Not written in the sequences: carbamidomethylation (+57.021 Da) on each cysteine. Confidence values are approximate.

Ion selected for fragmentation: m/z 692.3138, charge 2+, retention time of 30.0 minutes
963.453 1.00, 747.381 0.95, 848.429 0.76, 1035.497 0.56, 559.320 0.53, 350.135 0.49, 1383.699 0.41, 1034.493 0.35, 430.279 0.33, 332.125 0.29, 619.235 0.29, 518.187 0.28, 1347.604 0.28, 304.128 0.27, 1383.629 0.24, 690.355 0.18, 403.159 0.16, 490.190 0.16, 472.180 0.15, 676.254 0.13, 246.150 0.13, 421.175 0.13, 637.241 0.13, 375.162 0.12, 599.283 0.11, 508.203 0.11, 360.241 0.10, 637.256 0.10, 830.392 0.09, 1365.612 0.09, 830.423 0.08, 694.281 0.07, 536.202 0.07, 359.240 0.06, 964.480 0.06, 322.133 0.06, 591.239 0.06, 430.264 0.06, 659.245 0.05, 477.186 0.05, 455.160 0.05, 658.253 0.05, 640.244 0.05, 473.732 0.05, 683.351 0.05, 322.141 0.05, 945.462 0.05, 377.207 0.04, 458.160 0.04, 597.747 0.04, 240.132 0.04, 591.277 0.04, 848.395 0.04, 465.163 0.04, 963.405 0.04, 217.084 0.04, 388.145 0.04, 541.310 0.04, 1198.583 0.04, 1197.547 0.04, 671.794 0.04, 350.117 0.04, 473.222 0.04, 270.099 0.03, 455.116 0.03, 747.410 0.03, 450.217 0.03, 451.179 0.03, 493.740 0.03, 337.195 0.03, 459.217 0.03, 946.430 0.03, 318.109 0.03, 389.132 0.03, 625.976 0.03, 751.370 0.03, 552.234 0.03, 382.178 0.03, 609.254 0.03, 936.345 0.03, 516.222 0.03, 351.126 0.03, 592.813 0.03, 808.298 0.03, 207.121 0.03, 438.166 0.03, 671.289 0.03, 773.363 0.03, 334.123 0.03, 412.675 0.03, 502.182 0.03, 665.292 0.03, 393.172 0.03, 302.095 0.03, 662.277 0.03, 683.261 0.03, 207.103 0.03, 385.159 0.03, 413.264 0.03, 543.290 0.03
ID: EGYADTGMEAIAR 99%
PTMs: none | Elemental formula: C57H90N16O22S | Calculated monoisotopic mass: 1382.6136 Da | Error: -0.4 ppm | Share of listed intensity explained: 62% | Bond coverage: 9 of 12 | Neutral mass: 1382.613 Da | Stretches of unproven order: E1-G2, I11-R13
Peak labels: 217.084 [internal DT], 318.109 [internal GME], 322.141 [a3], 332.125 [b3-H2O], 350.135 [b3], 359.240 [y3], 403.159 [b4-H2O], 421.175 [b4], 430.279 [y4], 451.179 [internal YADT], 473.222 [y9-H2O(2+)], 508.203 [a5], 518.187 [b5-H2O], 536.202 [b5], 541.310 [y5-H2O], 559.320 [y5], 599.283 [y11(2+)], 609.254 [a6], 619.235 [b6-H2O], 637.241 [b6], 676.254 [b7-H2O], 690.355 [y6], 694.281 [b7], 747.381 [y7], 830.423 [y8-H2O], 848.429 [y8], 936.345 [b9-H2O], 945.462 [y9-H2O], 946.430 [y9-NH3], 963.453 [y9], 1034.493 [y10], 1197.547 [y11], 1383.629 [parent]

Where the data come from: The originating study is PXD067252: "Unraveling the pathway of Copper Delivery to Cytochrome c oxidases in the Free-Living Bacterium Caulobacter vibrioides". The sample was obtained from Caulobacter vibrioides NA1000. The sample: strain: NA1000; material: whole cells. The peptides come from proteins digested with trypsin. Data acquired on timsTOF Pro.